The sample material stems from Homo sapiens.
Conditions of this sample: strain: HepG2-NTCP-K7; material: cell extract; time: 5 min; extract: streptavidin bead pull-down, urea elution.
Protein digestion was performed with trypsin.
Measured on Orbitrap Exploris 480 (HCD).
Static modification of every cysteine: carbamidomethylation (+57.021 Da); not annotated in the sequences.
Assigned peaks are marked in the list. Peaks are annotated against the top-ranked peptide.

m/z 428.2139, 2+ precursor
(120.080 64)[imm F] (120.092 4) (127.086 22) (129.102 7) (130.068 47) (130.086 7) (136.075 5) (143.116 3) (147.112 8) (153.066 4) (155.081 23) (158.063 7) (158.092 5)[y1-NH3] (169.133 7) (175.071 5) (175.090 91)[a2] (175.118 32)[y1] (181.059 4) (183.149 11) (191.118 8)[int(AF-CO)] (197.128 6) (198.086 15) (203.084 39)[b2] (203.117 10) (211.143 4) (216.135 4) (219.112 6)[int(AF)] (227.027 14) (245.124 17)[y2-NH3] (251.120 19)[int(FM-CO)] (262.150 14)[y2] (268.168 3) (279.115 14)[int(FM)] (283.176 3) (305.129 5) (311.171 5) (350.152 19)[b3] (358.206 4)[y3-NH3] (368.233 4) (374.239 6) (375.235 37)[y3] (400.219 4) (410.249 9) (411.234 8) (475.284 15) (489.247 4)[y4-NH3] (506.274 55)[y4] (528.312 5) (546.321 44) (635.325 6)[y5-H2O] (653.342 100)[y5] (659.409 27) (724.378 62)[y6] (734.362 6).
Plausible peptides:
1) MAFMISR - 0.99
Mods: none
Chemical formula: C37H62N10O9S2
Calculated monoisotopic mass: 854.4143 Da
Mass error: -1.2 ppm
Intensity explained: 62%
Backbone bonds with an ion: 6 of 6
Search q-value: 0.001
Protein: Spectrin alpha chain, non-erythrocytic 1 (SPTAN1, Q13813)
Taxon: Homo sapiens
Observed mass: 854.413 Da
Order not fixed by the main ion series: none